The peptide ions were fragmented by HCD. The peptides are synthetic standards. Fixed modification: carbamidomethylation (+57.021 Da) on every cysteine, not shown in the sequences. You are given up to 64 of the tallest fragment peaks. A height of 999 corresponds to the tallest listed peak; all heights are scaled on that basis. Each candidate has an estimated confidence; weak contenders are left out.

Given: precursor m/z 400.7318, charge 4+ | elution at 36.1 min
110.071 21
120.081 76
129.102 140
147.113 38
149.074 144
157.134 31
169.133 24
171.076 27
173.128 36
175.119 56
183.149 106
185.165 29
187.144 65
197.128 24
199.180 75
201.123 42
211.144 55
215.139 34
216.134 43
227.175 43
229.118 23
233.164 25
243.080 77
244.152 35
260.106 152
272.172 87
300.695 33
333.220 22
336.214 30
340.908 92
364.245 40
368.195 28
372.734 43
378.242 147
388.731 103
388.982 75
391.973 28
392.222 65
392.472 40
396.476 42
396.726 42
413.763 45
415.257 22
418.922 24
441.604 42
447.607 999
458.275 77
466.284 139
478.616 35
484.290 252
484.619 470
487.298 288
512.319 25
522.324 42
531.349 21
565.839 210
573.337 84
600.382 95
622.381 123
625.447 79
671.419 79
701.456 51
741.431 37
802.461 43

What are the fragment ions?
* 447.61 = y12+++
* 487.30 = y4+
* 565.84 = y10++
* 260.11 = b2+
* 622.38 = y11++
* 183.15 = int. PL-CO
* 600.38 = y5+
* 272.17 = y2+
* 671.42 = y6+
* 458.28 = y8++
* 243.08 = b2-NH3+
* 175.12 = y1+
* 211.14 = int. PL
* 216.13 = int. SK
* 802.46 = y7+
* 396.73 = precursor-NH3++++ 13C
* 396.48 = precursor-NH3++++
* 522.32 = y9++
* 201.12 = int. LS
* 173.13 = int. LS-CO
* 244.15 = y4++
* 300.70 = y5++
* 336.21 = y6++
* 415.26 = y11+++

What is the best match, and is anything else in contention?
{"MQPLSKLMAISKPR": "firm, 99%"}

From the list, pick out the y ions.
y1, y2, y4, y5, y6, y7, y8, y9, y10, y11 and y12.